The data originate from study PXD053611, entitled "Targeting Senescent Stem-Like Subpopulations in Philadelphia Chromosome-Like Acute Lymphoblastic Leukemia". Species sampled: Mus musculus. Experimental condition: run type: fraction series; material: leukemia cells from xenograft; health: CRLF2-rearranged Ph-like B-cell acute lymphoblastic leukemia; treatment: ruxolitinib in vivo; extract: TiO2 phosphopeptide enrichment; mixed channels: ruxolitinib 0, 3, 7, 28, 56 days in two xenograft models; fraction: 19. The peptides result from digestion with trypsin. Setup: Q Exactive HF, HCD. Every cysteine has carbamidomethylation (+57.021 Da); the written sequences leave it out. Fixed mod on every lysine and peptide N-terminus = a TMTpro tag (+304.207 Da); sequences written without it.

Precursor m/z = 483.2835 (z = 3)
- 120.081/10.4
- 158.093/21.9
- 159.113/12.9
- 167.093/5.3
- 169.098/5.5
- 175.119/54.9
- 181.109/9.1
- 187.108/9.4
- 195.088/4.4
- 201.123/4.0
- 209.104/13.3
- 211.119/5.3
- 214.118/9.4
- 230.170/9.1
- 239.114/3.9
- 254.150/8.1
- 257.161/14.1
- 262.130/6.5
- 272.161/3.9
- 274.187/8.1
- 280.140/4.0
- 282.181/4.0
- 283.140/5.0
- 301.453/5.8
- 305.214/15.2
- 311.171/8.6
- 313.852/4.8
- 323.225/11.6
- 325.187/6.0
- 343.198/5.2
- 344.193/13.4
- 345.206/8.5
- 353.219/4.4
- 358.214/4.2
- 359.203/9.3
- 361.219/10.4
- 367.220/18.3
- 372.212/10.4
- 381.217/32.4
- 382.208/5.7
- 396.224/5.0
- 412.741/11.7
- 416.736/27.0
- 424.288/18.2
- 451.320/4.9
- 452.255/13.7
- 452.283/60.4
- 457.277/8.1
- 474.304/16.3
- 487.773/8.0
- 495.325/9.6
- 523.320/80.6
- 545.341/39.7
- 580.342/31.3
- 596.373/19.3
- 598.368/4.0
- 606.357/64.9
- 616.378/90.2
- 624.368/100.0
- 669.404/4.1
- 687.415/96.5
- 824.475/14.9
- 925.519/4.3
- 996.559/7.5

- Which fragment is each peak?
    120.081 Imm-F
  158.093 y1-NH3
  159.113 int. SV-CO
  169.098 int. SV-H2O
  175.119 y1
  181.109 int. HA-CO
  187.108 int. SV
  201.123 int. LS
  209.104 int. HA
  211.119 int. TH-CO
  214.118 int. AAA
  239.114 int. TH
  254.150 int. ALS-H2O
  257.161 y2-NH3
  272.161 int. ALS
  274.187 y2
  280.140 int. HAA
  305.214 cleaved tag
  343.198 int. AALS
  344.193 y3-NH3
  361.219 y3
  372.212 b4-H2O++
  381.217 b4++
  412.741 y8++
  416.736 b5++
  424.288 a1
  452.255 b6++
  452.283 b1
  457.277 y4-NH3
  474.304 y4
  487.773 b7++
  495.325 a2
  523.320 b2
  545.341 y5
  596.373 a3
  598.368 y6-H2O
  606.357 b3-H2O
  616.378 y6
  624.368 b3
  669.404 y7-H2O
  687.415 y7
  824.475 y8
  925.519 y9
  996.559 y10

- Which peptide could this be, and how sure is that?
  - FATHAAALSVR (confidence 99%)